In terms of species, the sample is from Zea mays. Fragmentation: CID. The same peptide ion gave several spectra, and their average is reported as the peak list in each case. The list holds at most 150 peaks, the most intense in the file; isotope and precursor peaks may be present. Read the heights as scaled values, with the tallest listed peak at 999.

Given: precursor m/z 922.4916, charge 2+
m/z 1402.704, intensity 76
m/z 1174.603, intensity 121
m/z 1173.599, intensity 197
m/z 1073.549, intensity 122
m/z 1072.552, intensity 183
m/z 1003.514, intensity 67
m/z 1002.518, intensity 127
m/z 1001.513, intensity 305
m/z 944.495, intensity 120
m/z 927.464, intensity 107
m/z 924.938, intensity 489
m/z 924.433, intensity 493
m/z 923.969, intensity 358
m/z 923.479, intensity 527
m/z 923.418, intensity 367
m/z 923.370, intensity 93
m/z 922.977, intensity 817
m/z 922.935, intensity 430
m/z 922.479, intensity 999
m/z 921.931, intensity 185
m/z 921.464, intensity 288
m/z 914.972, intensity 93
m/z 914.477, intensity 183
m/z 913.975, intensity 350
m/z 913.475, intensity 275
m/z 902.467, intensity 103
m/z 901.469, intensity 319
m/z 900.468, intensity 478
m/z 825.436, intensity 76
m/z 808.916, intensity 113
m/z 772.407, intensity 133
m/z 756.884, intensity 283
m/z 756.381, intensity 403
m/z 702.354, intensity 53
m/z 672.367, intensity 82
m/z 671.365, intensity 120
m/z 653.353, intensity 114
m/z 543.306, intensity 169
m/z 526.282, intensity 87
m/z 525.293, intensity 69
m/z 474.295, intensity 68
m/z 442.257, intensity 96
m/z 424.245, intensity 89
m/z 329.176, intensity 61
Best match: QVTLTQTATPDDVLVSR, 0.99
Modifications: none
Calculated monoisotopic mass: 1842.9687 Da
Explained intensity: 70%
Bonds covered: 9 of 16
Fragment ions: 329.18 (b3), 424.25 (b4-H2O), 442.26 (b4), 474.30 (y4), 525.29 (b5-H2O), 526.28 (b5-NH3), 543.31 (b5), 653.35 (b6-H2O), 671.37 (b6), 672.37 (b6 isotope), 772.41 (b7), 808.92 (y15 2+), 825.44 (b8-H2O), 900.47 (y8), 901.47 (y8 isotope), 902.47 (y8 2nd isotope), 913.48 (precursor-H2O 2+), 913.98 (precursor-NH3 2+), 914.48 (precursor-NH3 2+ isotope), 914.97 (precursor-NH3 2+ 2nd isotope), 922.48 (precursor 2+), 922.98 (precursor 2+ isotope), 923.48 (precursor 2+ 2nd isotope), 923.97 (precursor 2+ 3rd isotope), 927.46 (b9-NH3), 944.50 (b9), 1001.51 (y9), 1002.52 (y9 isotope), 1003.51 (y9 2nd isotope), 1072.55 (y10), 1073.55 (y10 isotope), 1173.60 (y11), 1174.60 (y11 isotope), 1402.70 (y13)